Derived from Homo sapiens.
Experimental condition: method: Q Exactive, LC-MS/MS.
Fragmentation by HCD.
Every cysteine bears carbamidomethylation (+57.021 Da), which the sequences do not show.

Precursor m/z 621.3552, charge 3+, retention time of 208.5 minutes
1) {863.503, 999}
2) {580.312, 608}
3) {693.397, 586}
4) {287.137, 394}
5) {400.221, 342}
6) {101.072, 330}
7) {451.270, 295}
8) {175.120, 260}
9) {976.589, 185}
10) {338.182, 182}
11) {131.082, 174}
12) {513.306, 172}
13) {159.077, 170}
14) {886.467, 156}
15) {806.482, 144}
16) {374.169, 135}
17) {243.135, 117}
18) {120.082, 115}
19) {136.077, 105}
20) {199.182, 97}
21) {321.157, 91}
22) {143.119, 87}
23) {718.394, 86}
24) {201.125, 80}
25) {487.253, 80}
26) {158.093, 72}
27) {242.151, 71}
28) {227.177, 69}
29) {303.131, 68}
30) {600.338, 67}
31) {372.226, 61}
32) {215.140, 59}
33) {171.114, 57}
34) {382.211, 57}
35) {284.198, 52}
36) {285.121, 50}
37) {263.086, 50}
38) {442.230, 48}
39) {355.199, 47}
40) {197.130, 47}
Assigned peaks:
  101.07 Q immonium
  131.08 a2
  136.08 Y immonium
  143.12 internal LG-28
  158.09 y1-17
  159.08 b2
  171.11 internal LG
  175.12 y1
  199.18 internal LI-28
  201.13 internal IS
  215.14 internal LE-28
  227.18 internal LI
  242.15 internal QL
  243.14 internal LE
  284.20 internal LGL
  285.12 internal STN-18
  287.14 b3
  303.13 internal STN
  321.16 y2-17
  338.18 y2
  372.23 a4
  374.17 internal STNA
  382.21 b4-18
  400.22 b4
  451.27 y3
  513.31 b5
  580.31 y4
  600.34 b6
  693.40 y5
  806.48 y6
  863.50 y7
  886.47 b9
  976.59 y8
Candidates, best first:
1. SAQLISTNALGLLELYR 0.99
PTMs: none
Molecular formula: C83H140N22O26
Calculated monoisotopic mass: 1861.0309 Da
Error: +6.9 ppm
Backbone bonds with an ion: 13 of 16
From protein: Bile acid-CoA:amino acid N-acyltransferase (BAAT, Q14032)
Organism: Homo sapiens
Observed mass: 1861.044 Da